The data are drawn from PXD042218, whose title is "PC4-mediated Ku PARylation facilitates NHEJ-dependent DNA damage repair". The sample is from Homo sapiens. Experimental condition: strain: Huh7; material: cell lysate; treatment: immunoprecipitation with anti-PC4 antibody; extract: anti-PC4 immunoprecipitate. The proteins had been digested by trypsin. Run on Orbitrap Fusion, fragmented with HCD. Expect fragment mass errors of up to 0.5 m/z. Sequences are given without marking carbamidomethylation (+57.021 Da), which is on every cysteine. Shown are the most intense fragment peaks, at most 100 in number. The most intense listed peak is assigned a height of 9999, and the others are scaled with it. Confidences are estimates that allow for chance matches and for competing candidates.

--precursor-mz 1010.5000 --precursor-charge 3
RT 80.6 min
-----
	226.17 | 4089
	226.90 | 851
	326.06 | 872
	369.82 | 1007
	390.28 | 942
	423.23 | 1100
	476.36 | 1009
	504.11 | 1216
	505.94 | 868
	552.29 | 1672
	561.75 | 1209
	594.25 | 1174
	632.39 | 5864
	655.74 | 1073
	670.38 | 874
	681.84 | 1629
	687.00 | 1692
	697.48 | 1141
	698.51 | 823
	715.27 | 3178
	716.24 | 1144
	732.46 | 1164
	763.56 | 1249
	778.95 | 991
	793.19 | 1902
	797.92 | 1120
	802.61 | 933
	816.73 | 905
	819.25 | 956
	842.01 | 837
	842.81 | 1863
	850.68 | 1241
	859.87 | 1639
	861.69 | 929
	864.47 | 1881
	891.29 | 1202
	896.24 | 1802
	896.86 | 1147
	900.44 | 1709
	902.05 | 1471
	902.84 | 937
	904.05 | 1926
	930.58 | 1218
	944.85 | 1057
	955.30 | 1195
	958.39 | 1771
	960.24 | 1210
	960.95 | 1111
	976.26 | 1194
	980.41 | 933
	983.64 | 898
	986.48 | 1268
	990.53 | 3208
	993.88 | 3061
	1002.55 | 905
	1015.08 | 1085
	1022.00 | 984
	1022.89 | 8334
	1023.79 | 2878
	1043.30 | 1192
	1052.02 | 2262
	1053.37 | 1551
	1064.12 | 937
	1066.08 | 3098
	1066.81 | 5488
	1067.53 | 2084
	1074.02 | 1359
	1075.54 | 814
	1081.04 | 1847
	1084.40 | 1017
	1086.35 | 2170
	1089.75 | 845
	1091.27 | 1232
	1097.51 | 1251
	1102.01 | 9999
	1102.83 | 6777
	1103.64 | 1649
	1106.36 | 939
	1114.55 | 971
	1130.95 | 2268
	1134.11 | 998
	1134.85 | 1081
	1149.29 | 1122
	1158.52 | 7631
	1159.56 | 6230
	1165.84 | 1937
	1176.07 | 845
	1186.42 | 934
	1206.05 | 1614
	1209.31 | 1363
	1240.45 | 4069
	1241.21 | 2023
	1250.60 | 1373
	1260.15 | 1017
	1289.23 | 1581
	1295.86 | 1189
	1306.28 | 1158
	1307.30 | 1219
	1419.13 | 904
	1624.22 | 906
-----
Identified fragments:
632.39 → y11++
859.87 → y15++
1022.89 → y18++ +PLD
1066.08 → y19++ +S
1102.01 → y20++ +A
1158.52 → y21++ +L
902.05 → y24+++ +PQY
226.17 → b2 +[Gln->pyro-Glu]-QN
552.29 → b5 +TPQ
715.27 → b6 +Y
986.48 → b9 +LAS
716.24 → b6 isotope
Rank 1: [Gln->pyro-Glu]-QNTPQYLASPLDQEVVPCTPSHVGRPR (90%)
Mods: cyclisation to pyroglutamate on the N-terminus
Formula: C131H205N39O42S
Calculated monoisotopic mass: 3028.4825 Da
Cleavages seen: 9 of 26
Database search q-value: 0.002
Source protein: Histone-lysine N-methyltransferase, H3 lysine-79 specific (DOT1L, Q8TEK3)
Location: 733-759
Species: Homo sapiens
Measured neutral mass: 3028.478 Da
Residues the ladder does not order: Q1-N2, P4-Q5, P10-D12, Q13-V16, P17-R27